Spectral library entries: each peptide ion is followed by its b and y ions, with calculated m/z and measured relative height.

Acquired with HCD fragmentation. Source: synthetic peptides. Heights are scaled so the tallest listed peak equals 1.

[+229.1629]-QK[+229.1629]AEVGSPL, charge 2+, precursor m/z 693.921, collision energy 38
- 229.1547=1.00 [y(2)]
- 316.1867=0.08 [y(3)]
- 358.2288=0.08 [b(1)]
- 458.2868=0.61 [b(4)^2+]
- 507.8210=0.26 [b(5)^2+]
- 536.3318=0.50 [b(6)^2+]
- 579.8478=0.70 [b(7)^2+]
- 628.3741=0.05 [b(8)^2+]
- 715.4867=0.05 [b(2)]
- 786.5238=0.04 [b(3)]
- 915.5664=0.15 [b(4)]
- 1014.6348=0.07 [b(5)]
- 1029.6141=0.03 [y(8)]
- 1071.6562=0.12 [b(6)]
- 1158.6884=0.16 [b(7)]

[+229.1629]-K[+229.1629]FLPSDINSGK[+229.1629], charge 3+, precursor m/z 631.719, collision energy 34
- 294.2177=0.07 [b(1)^2+]
- 367.7519=0.33 [b(2)^2+]
- 376.2757=0.05 [y(1)]
- 424.2939=0.69 [b(3)^2+]
- 433.2972=0.17 [y(2)]
- 472.8203=0.02 [b(4)^2+]
- 516.3363=0.07 [b(5)^2+]
- 520.3292=0.22 [y(3)]
- 523.7876=0.06 [y(8)^2+]
- 573.8498=1.00 [b(6)^2+]
- 587.4281=0.05 [b(1)]
- 630.3918=0.15 [b(7)^2+]
- 634.3721=0.32 [y(4)]
- 687.4133=0.13 [b(8)^2+]
- 730.9293=0.03 [b(9)^2+]
- 734.4965=0.06 [b(2)]
- 747.4562=0.13 [y(5)]
- 847.5806=0.07 [b(3)]
- 862.4832=0.04 [y(6)]
- 949.5152=0.03 [y(7)]
- 1046.5680=0.16 [y(8)]
- 1146.6923=0.03 [b(6)]
- 1159.6520=0.01 [y(9)]

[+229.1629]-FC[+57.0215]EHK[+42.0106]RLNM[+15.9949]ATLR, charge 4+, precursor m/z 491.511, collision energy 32
- 175.1190=0.17 [y(1)]
- 195.1290=0.01 [y(3)^2+]
- 288.2030=0.08 [y(2)]
- 304.1653=0.01 [y(5)^2+]
- 377.1973=0.08 [b(6)^3+]
- 377.2386=0.05 [b(1)]
- 389.2507=0.25 [y(3)]
- 402.1890=0.13 [b(4)^2+]
- 414.8920=0.04 [b(7)^3+]
- 433.2434=0.10 [y(10)^3+]
- 452.9063=0.29 [b(8)^3+]
- 460.2878=0.21 [y(4)]
- 476.2576=1.00 [y(11)^3+]
- 495.7793=0.10 [y(8)^2+]
- 501.9181=0.17 [b(9)^3+]
- 525.5972=0.05 [b(10)^3+]
- 529.6012=0.01 [y(12)^3+]
- 537.2693=0.15 [b(2)]
- 559.2797=0.02 [b(11)^3+]
- 565.2924=0.04 [b(6)^2+]
- 580.8320=0.23 [y(9)^2+]
- 596.9744=0.02 [b(12)^3+]
- 607.3232=0.02 [y(5)]
- 621.8344=0.01 [b(7)^2+]
- 649.3615=0.09 [y(10)^2+]
- 666.3119=0.16 [b(3)]
- 678.8558=0.13 [b(8)^2+]
- 721.3661=0.01 [y(6)]
- 752.3735=0.01 [b(9)^2+]
- 803.3708=0.01 [b(4)]

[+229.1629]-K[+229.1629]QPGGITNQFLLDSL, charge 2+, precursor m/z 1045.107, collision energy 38
- 132.1019=0.01 [y(1)]
- 219.1339=0.04 [y(2)]
- 334.1609=0.01 [y(3)]
- 570.8607=0.15 [b(7)^2+]
- 587.4281=0.17 [b(1)]
- 627.8821=0.42 [b(8)^2+]
- 691.9114=1.00 [b(9)^2+]
- 715.4867=0.23 [b(2)]
- 765.4457=0.34 [b(10)^2+]
- 821.9877=0.09 [b(11)^2+]
- 869.5609=0.02 [b(4)]
- 926.5824=0.06 [b(5)]
- 936.0432=0.04 [b(13)^2+]
- 1039.6664=0.06 [b(6)]
- 1140.7141=0.03 [b(7)]
- 1254.7571=0.05 [b(8)]
- 1382.8157=0.03 [b(9)]
- 1529.8840=0.01 [b(10)]

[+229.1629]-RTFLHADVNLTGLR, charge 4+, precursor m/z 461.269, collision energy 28
- 175.1190=0.07 [y(1)]
- 223.6397=0.04 [y(4)^2+]
- 280.1818=0.02 [y(5)^2+]
- 288.2030=0.02 [y(2)]
- 295.5150=0.04 [b(5)^3+]
- 319.1940=0.02 [b(6)^3+]
- 345.2245=0.48 [y(3)]
- 357.5363=0.68 [b(7)^3+]
- 374.2394=0.02 [b(4)^2+]
- 390.5591=0.08 [b(8)^3+]
- 428.5735=0.29 [b(9)^3+]
- 442.7688=0.21 [b(5)^2+]
- 446.2722=0.75 [y(4)]
- 466.2681=0.04 [b(10)^3+]
- 478.2874=0.07 [b(6)^2+]
- 499.9507=0.03 [b(11)^3+]
- 535.8008=1.00 [b(7)^2+]
- 559.3562=0.22 [y(5)]
- 585.3351=0.29 [b(8)^2+]
- 642.3565=0.82 [b(9)^2+]
- 673.3992=0.13 [y(6)]
- 698.8986=0.07 [b(10)^2+]
- 772.4676=0.01 [y(7)]

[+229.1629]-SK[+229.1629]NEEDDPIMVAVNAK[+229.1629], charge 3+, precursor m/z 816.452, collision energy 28
- 376.2757=0.09 [y(1)]
- 447.3128=0.09 [y(2)]
- 459.2765=0.03 [b(4)^2+]
- 523.7978=0.03 [b(5)^2+]
- 561.3558=0.24 [y(3)]
- 581.3112=0.22 [b(6)^2+]
- 586.3572=0.01 [y(9)^2+]
- 638.8247=1.00 [b(7)^2+]
- 660.4242=0.18 [y(4)]
- 687.3511=0.15 [b(8)^2+]
- 731.4613=0.23 [y(5)]
- 743.8931=0.34 [b(9)^2+]
- 809.4133=0.34 [b(10)^2+]
- 830.5297=0.11 [y(6)]
- 858.9476=0.20 [b(11)^2+]
- 894.4661=0.15 [b(12)^2+]
- 944.0003=0.03 [b(13)^2+]
- 961.5702=0.07 [y(7)]
- 1001.0218=0.01 [b(14)^2+]
- 1171.7070=0.10 [y(9)]
- 1276.6421=0.02 [b(7)]
- 1286.7340=0.01 [y(10)]